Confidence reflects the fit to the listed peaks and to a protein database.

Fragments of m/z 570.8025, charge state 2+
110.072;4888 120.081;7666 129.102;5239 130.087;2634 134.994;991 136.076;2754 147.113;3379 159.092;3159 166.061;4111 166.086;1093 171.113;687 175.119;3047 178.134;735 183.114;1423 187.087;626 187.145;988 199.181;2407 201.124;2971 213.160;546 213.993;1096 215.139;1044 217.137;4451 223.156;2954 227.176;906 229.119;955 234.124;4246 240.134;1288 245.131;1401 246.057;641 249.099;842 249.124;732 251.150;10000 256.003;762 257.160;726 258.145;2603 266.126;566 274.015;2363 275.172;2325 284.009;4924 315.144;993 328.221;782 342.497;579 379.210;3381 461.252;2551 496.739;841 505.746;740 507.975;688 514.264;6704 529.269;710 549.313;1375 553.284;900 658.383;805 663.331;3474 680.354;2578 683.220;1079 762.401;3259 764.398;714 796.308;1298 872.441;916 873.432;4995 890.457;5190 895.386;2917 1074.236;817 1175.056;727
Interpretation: LHQVAMWQK
Est. probability: 99%
PTMs: none
Elemental formula: C52H81N15O12S
Calculated mass: 1139.5910 Da
From protein: Large ribosomal subunit protein uL4m (MRPL4, Q9BYD3)
Location: 96-104
Precursor neutral mass: 1139.590 Da
Peak identities:
110.072 immonium H
129.102 y(1)-H2O
130.087 y(1)-NH3
147.113 y(1)
159.092 immonium W
171.113 int VA
223.156 a(2)
251.150 b(2)
257.160 y(2)-H2O
258.145 y(2)-NH3
266.126 int HQ
275.172 y(2)
315.144 int WQ
379.210 b(3)
461.252 y(3)
505.746 y(8)-NH3^2
514.264 y(8)^2
549.313 b(5)
663.331 y(5)
680.354 b(6)
762.401 y(6)
873.432 y(7)-NH3
890.457 y(7)

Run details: Sample origin: Homo sapiens. Ions fragmented via HCD.